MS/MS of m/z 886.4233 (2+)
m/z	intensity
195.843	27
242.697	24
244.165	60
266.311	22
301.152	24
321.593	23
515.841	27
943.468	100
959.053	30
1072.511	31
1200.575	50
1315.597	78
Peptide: AAASGVDGAEPESKEEPK [90%]
Mods: none; Chemical formula: C73H118N20O31; Calculated mass: 1770.8272 Da; Precursor error: +2.7 ppm; Bond coverage: 6 of 17; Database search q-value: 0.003; Source protein: Large ribosomal subunit protein cL37 (PSRP5, Q9LER7); Precursor neutral mass: 1770.832 Da
Peak assignments: 244.165 (y2); 301.152 (b4); 943.468 (y8); 1072.511 (y9); 1200.575 (y11); 1315.597 (y12)

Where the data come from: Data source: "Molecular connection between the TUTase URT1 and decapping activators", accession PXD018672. Sample source (organism): Arabidopsis thaliana. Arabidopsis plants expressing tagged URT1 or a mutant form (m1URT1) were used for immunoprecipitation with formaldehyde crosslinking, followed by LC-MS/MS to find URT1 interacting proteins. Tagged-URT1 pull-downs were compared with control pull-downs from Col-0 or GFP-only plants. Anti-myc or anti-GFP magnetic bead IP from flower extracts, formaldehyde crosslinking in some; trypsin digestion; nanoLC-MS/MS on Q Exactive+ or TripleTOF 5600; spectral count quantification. The protease used was trypsin.